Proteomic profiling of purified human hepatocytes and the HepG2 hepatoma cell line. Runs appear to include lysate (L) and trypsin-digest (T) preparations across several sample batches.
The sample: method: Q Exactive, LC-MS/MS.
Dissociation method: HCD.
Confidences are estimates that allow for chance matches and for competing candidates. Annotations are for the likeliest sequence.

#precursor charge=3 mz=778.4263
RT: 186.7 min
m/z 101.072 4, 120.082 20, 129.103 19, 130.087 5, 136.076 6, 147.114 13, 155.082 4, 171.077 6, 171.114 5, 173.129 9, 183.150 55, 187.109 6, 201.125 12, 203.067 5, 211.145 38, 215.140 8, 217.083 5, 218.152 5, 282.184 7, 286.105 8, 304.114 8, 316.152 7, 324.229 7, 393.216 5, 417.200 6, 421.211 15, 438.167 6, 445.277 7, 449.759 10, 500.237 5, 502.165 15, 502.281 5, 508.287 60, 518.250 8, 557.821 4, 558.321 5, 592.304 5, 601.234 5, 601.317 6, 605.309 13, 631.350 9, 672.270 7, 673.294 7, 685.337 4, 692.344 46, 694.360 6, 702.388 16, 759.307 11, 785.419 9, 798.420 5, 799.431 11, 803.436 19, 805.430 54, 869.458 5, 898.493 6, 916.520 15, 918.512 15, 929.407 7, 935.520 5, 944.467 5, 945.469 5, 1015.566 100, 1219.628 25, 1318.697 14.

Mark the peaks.
ion	m/z
y(1) +K	147.114
y(2) +A	218.152
y(5) +GGL	445.277
y(6) +C[+57.0215]	605.309
y(7) +S	692.344
y(8) +L	805.430
y(9) +I	918.512
y(10) +P	1015.566
y(10)^2	508.287
y(11)^2 +V	557.821
b(3) +KYE	421.211
b(5) +PL	631.350
b(6) +A	702.388
b(7) +T	803.436
b(8) +L	916.520
b(9)^2 +S	502.281
b(11) +TD	1219.628
b(12) +V	1318.697
y(1)-H2O	129.103
y(1)-NH3	130.087
y(2)-NH3	201.125
b(7)-H2O	785.419
b(8)-H2O^2	449.759
b(11)-H2O^2	601.317
a(3)	393.216
internal-GL	171.114
internal-PL-CO	183.150
internal-PL	211.145
internal-TL	215.140
internal-TD	217.083
internal-PLA	282.184
internal-STD-H2O	286.105
internal-STD	304.114
internal-TDV	316.152
internal-PIL	324.229
internal-LSTD	417.200
immonium Y	136.076
y(11)^2 M+1	558.321

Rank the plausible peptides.
KYEPLATLSTDVPILSC[+57.0215]GGLAK
Assignment confidence: firm, 99%
Close rivals: nothing close

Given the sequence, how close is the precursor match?
The calculated m/z is 778.4189, so the error is +9.5 ppm.

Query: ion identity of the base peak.
The ion y(10) gives the peak at m/z 1015.566; it corresponds to the last 10 residues (PILSCGGLAK), charge 1+.

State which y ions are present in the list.
y1, y2, y5, y6, y7, y8, y9, y10 and y11.